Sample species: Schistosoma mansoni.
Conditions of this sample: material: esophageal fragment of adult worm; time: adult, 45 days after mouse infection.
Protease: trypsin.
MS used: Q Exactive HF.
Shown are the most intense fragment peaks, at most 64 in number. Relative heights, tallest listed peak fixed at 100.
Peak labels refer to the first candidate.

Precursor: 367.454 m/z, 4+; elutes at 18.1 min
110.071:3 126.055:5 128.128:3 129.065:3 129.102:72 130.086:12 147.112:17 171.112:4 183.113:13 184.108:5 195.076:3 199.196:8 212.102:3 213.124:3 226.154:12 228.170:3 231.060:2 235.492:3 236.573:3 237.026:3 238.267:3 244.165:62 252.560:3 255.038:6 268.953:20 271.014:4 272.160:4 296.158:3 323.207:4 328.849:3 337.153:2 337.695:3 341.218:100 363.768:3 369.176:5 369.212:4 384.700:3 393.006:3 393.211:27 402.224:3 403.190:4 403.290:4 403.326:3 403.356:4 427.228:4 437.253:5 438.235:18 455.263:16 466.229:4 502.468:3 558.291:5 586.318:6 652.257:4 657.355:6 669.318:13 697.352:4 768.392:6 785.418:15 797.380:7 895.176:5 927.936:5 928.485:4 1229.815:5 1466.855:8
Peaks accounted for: 341.218 (y3), 129.102 (y1-H2O), 244.165 (y2), 393.211 (b7++), 438.235 (y4-NH3), 147.112 (y1), 455.263 (y4), 785.418 (b7), 226.154 (y2-H2O), 130.086 (y1-NH3), 586.318 (b5), 657.355 (b6), 768.392 (b7-NH3), 437.253 (y4-H2O), 184.108 (int(NP-CO)), 171.112 (y3++), 323.207 (y3-H2O), 427.228 (int(AQQV)), 384.700 (b7-NH3++), 212.102 (int(NP)), 228.170 (b2), 231.060 (int(DD))
Proposed peptide: VKKDDAQQVNPPK
Assignment confidence: high, 99%
PTMs: none; Monoisotopic mass: 1465.7889 Da; Share of listed intensity explained: 67%; Neutral mass: 1465.787 Da; Order taken from the database: V1-K2, K3-D5, Q8-V9